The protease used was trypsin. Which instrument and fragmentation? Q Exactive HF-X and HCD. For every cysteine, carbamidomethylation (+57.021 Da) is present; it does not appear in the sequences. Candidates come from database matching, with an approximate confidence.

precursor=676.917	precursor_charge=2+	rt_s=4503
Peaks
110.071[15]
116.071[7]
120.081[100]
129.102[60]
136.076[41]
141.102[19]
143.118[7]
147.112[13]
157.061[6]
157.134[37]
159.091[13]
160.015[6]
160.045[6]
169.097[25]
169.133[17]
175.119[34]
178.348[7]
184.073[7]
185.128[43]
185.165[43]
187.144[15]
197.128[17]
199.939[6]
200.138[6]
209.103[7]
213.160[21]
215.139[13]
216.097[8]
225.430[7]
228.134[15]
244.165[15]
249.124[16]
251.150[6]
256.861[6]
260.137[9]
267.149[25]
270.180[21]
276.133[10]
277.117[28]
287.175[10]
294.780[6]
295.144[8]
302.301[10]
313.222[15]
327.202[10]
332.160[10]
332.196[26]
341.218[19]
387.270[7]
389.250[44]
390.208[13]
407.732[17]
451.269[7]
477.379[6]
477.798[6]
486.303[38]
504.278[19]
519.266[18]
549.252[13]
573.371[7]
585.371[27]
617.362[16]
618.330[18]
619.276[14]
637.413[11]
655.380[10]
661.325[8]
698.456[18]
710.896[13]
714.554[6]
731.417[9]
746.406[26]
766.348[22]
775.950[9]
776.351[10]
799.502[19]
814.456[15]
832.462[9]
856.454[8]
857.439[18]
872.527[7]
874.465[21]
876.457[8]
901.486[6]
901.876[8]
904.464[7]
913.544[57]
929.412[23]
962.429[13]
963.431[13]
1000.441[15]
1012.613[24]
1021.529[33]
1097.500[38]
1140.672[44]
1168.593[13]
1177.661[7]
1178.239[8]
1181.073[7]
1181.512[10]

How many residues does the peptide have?
It has 13 residues.

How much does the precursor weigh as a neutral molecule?
From (m/z − 1.00728) × 2 we get 1351.819 Da.

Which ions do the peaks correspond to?
* 175.119 = y1 +R
* 389.250 = y3 +IT
* 486.303 = y4 +P
* 585.371 = y5 +V
* 698.456 = y6 +I
* 799.502 = y7 +T
* 913.544 = y8 +N
* 1012.613 = y9 +V
* 1140.672 = y11 +GA
* 213.160 = b2 +IV
* 270.180 = b3 +G
* 341.218 = b4 +A
* 655.380 = b7 +VNT
* 185.165 = a2
* 313.222 = a4
* 228.134 = internal VGA
* 327.202 = internal VGAV

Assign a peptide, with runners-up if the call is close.
* IVGAVNTIVPITR: 0.99

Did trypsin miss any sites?
None present.